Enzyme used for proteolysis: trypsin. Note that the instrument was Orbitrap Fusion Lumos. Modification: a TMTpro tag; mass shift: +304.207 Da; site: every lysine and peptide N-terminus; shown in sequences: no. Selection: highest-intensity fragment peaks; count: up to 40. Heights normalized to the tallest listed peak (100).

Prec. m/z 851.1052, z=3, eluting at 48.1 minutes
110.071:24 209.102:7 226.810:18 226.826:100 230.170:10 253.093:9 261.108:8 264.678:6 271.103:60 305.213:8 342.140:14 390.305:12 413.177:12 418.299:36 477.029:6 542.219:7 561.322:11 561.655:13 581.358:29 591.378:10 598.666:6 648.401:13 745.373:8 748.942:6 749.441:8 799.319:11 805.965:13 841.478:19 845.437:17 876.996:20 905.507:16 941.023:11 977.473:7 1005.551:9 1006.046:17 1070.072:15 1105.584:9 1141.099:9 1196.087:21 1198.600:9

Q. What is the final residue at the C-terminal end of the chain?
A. D, aspartate.

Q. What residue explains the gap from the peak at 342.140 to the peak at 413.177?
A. Observed 71.037, residue mass 71.037, matched to alanine (A).

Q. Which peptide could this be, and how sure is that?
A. IYPAKGGSNNAAGAEEAAHD [0.99]

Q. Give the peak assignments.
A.
  110.071 immonium H
  209.102 int. AH
  253.093 y2-H2O
  271.103 y2
  305.213 cleaved tag
  342.140 y3
  390.305 a1
  413.177 y4
  418.299 b1
  542.219 y5
  581.358 b2
  591.378 b5++
  648.401 b7++
  748.942 b9++
  749.441 b9++ 13C
  799.319 y8
  805.965 b10++
  841.478 b11++
  845.437 p-NH3+++
  876.996 b12++
  905.507 b13++
  941.023 b14++
  1005.551 b15++
  1006.046 b15++ 13C
  1070.072 b16++
  1105.584 b17++
  1141.099 b18++